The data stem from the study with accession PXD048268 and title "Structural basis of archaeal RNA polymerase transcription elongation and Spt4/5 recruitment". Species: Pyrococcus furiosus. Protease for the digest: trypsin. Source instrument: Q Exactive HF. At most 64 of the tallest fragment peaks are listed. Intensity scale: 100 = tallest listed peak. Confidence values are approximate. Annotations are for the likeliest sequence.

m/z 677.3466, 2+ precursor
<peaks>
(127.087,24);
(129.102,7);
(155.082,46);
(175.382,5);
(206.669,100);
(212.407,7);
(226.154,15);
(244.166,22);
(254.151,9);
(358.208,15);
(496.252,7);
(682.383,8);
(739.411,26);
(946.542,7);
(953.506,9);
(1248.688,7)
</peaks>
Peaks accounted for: 127.087 is a2, 129.102 is y1-H2O, 155.082 is b2, 226.154 is a3, 244.166 is y2, 254.151 is b3, 358.208 is y3, 682.383 is y6, 739.411 is y7, 953.506 is y9
Putative peptide: GPVM[+15.9949]DVGPNINPK
ID confidence: firm
Alternatives: -
PTMs: oxidation on M4
Formula: C58H96N16O19S
Theoretical neutral mass: 1352.6758 Da
Precursor error: +2.1 ppm
Matched intensity: 58%
Cleavages seen: 7 of 12
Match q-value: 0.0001
From protein: Lysyl aminopeptidase (PF1861, Q8TZW4)
Residues: 250-262
Protein's organism: Pyrococcus furiosus